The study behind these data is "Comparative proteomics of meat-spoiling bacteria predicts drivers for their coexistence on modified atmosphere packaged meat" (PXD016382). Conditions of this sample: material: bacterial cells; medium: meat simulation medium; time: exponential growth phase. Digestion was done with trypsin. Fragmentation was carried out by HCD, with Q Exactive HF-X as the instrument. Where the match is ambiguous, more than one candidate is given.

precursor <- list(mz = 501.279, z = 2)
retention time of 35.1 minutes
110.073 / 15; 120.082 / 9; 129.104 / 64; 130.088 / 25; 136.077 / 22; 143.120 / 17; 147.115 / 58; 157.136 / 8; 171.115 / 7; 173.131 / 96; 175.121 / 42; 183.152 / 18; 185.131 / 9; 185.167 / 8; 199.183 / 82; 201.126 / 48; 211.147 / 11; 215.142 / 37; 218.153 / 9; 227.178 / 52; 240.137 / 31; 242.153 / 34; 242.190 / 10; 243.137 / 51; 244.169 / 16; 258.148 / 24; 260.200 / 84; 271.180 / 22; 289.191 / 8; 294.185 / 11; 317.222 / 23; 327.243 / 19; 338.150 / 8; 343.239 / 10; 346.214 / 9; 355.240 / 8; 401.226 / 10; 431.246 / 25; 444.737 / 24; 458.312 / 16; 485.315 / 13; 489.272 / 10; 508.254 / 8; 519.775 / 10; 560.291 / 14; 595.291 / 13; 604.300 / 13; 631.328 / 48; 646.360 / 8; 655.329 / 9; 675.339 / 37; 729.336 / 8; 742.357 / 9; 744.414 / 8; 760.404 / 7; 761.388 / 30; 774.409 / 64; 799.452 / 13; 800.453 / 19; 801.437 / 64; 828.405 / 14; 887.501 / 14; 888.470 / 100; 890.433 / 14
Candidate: ISGIAEHFK
Confidence: 0.99
Mods: none; Chemical formula: C46H72N12O13; Calculated mass: 1000.5342 Da; Matched intensity: 44%; Bonds covered: 8 of 8; Precursor neutral mass: 1000.543 Da; Order not fixed by the main ion series: none
Annotation: 147.115 -> y1; 294.185 -> y2; 431.246 -> y3; 560.291 -> y4; 631.328 -> y5; 744.414 -> y6; 801.437 -> y7; 401.226 -> y7^2; 888.470 -> y8; 444.737 -> y8^2; 201.126 -> b2; 258.148 -> b3; 129.104 -> y1-H2O; 130.088 -> y1-NH3; 240.137 -> b3-H2O; 173.131 -> a2; 242.153 -> int(GIA); 338.150 -> int(AEH); 110.073 -> H immonium; 120.082 -> F immonium